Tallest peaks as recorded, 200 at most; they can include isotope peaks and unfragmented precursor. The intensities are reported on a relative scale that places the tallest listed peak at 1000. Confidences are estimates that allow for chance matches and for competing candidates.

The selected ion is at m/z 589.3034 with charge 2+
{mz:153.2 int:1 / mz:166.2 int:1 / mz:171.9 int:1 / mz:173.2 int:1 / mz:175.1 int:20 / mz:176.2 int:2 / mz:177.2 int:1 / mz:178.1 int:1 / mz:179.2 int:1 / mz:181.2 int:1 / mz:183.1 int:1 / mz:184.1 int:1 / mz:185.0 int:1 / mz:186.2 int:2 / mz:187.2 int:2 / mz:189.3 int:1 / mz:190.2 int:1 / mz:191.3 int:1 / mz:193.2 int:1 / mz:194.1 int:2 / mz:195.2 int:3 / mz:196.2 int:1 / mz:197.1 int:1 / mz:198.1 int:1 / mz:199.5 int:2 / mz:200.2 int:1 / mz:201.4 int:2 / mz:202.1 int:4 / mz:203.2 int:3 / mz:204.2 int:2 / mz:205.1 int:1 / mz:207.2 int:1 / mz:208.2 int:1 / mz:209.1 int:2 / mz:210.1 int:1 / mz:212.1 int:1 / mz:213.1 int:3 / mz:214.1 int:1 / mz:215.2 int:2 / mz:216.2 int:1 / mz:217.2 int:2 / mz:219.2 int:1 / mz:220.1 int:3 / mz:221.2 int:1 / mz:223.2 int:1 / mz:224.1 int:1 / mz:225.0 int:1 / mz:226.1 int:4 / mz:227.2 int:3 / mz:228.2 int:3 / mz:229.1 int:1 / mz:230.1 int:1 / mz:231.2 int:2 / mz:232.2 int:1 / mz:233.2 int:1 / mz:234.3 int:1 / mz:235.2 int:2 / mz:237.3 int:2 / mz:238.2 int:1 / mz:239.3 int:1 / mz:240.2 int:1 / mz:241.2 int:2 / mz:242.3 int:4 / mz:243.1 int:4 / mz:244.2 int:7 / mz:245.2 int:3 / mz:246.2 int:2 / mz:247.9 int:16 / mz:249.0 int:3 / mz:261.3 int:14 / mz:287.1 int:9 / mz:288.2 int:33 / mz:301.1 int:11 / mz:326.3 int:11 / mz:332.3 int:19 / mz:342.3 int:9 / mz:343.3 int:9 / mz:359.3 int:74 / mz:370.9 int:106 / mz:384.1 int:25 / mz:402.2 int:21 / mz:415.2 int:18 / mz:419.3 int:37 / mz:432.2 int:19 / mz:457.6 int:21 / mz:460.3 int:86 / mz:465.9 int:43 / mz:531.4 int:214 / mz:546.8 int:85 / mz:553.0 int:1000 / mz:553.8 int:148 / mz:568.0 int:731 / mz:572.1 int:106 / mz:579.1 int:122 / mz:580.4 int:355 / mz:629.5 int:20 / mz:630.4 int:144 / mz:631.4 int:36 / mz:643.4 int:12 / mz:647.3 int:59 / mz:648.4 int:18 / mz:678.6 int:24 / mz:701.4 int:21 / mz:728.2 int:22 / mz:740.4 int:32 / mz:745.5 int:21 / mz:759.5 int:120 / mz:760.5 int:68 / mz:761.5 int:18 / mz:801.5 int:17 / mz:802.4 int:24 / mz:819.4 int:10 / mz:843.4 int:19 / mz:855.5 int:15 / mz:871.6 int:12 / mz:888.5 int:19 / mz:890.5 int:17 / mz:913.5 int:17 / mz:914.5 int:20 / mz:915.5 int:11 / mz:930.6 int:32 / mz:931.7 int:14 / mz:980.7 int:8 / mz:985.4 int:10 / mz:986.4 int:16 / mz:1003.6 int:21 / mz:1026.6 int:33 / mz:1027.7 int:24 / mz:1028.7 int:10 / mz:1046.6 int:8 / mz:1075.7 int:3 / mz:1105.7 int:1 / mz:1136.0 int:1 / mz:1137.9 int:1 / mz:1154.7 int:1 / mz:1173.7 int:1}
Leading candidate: C[Carbamidomethyl]SK[Carbamyl]EVATAIR
Confidence: strong, 90%
Mods: carbamidomethylation on C1 and carbamylation on K3
Theoretical neutral mass: 1176.5921 Da
Precursor error: +0.1 ppm
Intensity explained: 32%
Bonds covered: 8 of 9
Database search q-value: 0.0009
Neutral mass: 1176.592 Da
Fragment matches:
mz,ion
288.2,y2
359.3,y3
402.2,b3-NH3
419.3,b3
460.3,y4
465.9,y8^2
531.4,y5
580.4,precursor-H2O^2
630.4,y6
631.4,y6 iso1
647.3,b5
648.4,b5 iso1
701.4,b6-NH3
759.5,y7
760.5,y7 iso1
802.4,b7-NH3
930.6,y8
931.7,y8 iso1
1003.6,b9

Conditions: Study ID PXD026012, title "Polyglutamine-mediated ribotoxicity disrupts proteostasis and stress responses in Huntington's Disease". The study covers Homo sapiens and Mus musculus. Sample conditions: method: CID, ion trap MS/MS peak list (MaxQuant). Protease for the digest: trypsin. Expect fragment mass errors of up to 0.5 m/z.